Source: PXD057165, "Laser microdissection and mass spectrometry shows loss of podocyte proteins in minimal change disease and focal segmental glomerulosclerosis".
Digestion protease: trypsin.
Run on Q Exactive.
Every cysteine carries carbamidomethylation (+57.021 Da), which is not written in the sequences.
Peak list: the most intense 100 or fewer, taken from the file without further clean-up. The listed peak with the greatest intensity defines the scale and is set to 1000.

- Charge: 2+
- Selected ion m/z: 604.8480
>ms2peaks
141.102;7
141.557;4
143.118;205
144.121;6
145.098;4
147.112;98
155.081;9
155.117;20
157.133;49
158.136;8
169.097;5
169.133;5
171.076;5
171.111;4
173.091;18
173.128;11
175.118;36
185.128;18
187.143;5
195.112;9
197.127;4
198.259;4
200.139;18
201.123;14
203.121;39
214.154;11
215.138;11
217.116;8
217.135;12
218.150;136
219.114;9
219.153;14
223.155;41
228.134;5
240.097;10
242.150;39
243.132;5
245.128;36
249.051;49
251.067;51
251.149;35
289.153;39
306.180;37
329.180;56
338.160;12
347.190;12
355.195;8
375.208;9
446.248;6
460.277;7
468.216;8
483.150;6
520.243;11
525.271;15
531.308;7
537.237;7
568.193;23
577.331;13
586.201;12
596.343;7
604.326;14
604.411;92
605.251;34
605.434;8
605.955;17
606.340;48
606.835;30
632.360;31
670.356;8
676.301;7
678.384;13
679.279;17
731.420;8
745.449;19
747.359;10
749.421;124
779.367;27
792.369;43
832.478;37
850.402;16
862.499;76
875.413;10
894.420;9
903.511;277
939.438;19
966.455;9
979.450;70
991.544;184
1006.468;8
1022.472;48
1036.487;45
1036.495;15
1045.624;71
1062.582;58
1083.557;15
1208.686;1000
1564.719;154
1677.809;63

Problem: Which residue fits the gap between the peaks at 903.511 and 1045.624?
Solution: Difference 142.113, in line with lysine (K) with methylation (residue mass 142.111).

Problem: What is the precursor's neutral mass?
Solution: Evaluating 2 × (m/z − 1.00728) gives 1207.681 Da.

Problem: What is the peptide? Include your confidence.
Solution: YK(+14.02)ASITALEAK, good, 90%

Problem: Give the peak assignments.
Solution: y1 (147.112), y2-18 (200.139), y2-17 (201.123), y2 (218.150), y2 iso1 (219.153), b2-17 (289.153), b2 (306.180), y3-18 (329.180), y3 (347.190), b7(2+) (375.208), b4-18 (446.248), y4 (460.277), y5 (531.308), b5 (577.331), p-17(2+) (596.343), y6 (632.360), b6 (678.384), b7-18 (731.420), y7 (745.449), b7 (749.421), y8 (832.478), b8 (862.499), y9 (903.511), b9 (991.544), y10 (1045.624), b10 (1062.582), p (1208.686)

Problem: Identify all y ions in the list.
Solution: y1, y2, y3, y4, y5, y6, y7, y8, y9 and y10.